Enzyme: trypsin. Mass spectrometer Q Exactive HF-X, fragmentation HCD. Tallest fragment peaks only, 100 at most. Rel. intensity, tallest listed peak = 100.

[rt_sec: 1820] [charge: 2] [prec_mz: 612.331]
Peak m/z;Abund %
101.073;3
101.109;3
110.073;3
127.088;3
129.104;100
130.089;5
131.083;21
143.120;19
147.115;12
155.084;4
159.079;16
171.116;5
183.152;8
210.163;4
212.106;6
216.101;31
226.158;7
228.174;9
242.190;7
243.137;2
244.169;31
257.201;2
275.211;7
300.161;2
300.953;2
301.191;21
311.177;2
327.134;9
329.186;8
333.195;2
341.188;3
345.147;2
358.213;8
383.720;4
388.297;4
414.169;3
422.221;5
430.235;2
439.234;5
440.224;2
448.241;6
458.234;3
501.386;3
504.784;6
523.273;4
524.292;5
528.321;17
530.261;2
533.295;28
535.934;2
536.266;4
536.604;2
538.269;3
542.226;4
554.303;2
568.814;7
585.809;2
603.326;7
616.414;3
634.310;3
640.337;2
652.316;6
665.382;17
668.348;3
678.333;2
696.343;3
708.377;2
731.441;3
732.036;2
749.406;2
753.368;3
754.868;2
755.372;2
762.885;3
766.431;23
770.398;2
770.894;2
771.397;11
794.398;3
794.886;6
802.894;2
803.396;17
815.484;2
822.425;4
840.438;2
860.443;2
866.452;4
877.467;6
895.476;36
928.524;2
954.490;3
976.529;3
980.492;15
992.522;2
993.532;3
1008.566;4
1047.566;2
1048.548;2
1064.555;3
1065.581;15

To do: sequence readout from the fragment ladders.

At charge 2+, a precursor m/z of 612.331 gives a neutral mass of 1222.647 Da.

y series, reading in from the C-terminus, initial value water plus a proton (19.018):
y1 147.115: +128.097 = K
y2 244.169: +97.054 = P
y3 358.213: +114.044 = N
y5 528.321: +170.108 = perhaps A + V, or G + L/I (order unknown)
y6 665.382: +137.061 = H
y7 766.431: +101.049 = T
y8 895.476: +129.045 = E
y9 1008.566: +113.090 = L/I
y10 1065.581: +57.015 = G
Whole peptide (MH+) minus the last y ion: 158.07 = perhaps A + S, or G + T (order unknown)

b series, reading in from the N-terminus, initial value a proton (1.007):
b2 159.079: +158.072 = perhaps A + S, or G + T (order unknown)
b3 216.101: +57.022 = G
b4 329.186: +113.085 = L/I
b5 458.234: +129.048 = E
b7 696.343: +238.109 = perhaps H + T (order unknown)
b8 753.368: +57.025 = G
b9 866.452: +113.084 = L/I
b10 980.492: +114.040 = N
The gap from the last b ion to the whole peptide (MH+, less water) is 225.15, which corresponds to perhaps K + P (order unknown)

From these steps alone: <158.072>GLETHGLNPK. L = Leu or Ile.

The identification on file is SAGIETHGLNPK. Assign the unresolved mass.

158.072 = SA (calculated 158.069)
The peptide's calculated mass is 1222.631 Da.

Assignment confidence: very high
Labelled peaks: {"129.104": "y(1)-18", "895.476": "y(8)", "244.169": "y(2)", "216.101": "b(3)", "533.295": "y(10)^2", "766.431": "y(7)", "131.083": "a(2)", "301.191": "a(4)", "143.120": "internal-GI-28", "528.321": "y(5)", "665.382": "y(6)", "159.079": "b(2)", "1065.581": "y(10)", "980.492": "b(10)", "147.115": "y(1)", "358.213": "y(3)", "329.186": "b(4)", "226.158": "y(2)-18", "568.814": "y(11)^2", "603.326": "parent-18^2", "448.241": "y(8)^2", "504.784": "y(9)^2", "877.467": "y(8)-18", "212.106": "internal-NP", "439.234": "y(8)-18^2", "171.116": "internal-GI", "524.292": "y(10)-18^2", "130.089": "y(1)-17", "422.221": "internal-HGLN", "866.452": "b(9)", "383.720": "y(7)^2", "1008.566": "y(9)", "101.109": "K immonium", "458.234": "b(5)", "668.348": "a(7)", "341.188": "y(3)-17", "753.368": "b(8)", "110.073": "H immonium", "696.343": "b(7)", "300.161": "internal-GIE", "678.333": "b(7)-18", "440.224": "b(5)-18", "430.235": "a(5)", "311.177": "b(4)-18", "333.195": "y(6)^2", "749.406": "y(7)-17", "1047.566": "y(10)-18", "1048.548": "y(10)-17", "243.137": "internal-IE"}
Likely interfering peptide: KVPNDSQANM[Oxidation]DDILKK, 3+, precursor 611.32. Ions: b(2) 228.174, y(2) 275.211, y(3) 388.297, y(4) 501.386, b(5) 554.303, y(5) 616.414, y(6) 731.441, b(8) 840.438, y(8) 992.522